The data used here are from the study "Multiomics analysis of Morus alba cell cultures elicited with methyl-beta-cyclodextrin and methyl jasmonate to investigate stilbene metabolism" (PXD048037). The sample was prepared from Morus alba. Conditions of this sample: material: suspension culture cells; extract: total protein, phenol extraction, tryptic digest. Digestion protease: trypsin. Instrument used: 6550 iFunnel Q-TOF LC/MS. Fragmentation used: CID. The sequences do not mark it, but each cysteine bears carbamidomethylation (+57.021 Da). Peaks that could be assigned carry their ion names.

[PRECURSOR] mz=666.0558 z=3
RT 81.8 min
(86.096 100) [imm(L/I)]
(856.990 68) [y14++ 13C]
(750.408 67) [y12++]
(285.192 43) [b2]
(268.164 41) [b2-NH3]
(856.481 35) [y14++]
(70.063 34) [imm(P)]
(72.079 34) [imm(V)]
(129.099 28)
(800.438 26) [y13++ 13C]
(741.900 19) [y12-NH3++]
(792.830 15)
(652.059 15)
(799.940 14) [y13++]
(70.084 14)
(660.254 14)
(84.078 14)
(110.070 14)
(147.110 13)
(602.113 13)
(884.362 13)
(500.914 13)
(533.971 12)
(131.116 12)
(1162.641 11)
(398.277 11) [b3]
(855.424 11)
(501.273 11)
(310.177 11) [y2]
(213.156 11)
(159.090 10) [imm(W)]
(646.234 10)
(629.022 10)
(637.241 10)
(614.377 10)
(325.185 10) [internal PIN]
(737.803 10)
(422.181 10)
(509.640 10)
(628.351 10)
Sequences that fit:
- IK(carb)LVPINLQNRPAWYK	40%
- anything else	60%
Neutral mass: 1995.146 Da